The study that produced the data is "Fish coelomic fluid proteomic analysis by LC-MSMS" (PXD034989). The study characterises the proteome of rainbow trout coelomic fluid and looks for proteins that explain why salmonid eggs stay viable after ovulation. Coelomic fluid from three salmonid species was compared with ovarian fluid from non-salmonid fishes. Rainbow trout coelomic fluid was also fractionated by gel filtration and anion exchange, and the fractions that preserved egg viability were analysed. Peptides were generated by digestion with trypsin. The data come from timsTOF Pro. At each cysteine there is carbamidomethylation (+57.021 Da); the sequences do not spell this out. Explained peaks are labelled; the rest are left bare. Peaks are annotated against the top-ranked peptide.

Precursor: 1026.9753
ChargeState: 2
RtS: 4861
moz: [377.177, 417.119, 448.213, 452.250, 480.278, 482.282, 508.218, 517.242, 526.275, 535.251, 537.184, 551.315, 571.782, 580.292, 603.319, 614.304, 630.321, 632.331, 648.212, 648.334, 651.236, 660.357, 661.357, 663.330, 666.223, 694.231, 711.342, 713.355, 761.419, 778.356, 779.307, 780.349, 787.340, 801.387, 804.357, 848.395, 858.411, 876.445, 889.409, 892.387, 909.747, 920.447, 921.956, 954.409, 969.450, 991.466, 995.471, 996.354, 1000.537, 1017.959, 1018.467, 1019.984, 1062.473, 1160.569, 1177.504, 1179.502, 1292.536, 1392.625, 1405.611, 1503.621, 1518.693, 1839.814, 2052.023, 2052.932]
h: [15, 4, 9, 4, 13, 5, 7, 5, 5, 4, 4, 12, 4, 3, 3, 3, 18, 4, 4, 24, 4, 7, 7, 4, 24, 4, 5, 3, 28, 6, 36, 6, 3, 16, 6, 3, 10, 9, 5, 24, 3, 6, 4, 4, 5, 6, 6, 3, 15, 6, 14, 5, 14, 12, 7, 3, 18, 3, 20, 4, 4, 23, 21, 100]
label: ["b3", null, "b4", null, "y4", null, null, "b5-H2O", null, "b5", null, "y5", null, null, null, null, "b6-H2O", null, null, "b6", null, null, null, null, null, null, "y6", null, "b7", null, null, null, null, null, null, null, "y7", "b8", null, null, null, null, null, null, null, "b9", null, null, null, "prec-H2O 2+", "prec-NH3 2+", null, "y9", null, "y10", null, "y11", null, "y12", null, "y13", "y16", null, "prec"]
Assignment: NVYASLLDDGM[+15.9949]FCAGYLK (near certain, 99%)
PTMs: oxidation on M11; Formula: C91H137N21O29S2; Theoretical neutral mass: 2051.9333 Da; Matched intensity: 54%; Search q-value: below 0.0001; Neutral mass: 2051.936 Da; Order taken from the database: N1-V2, G10-M11, G15-K18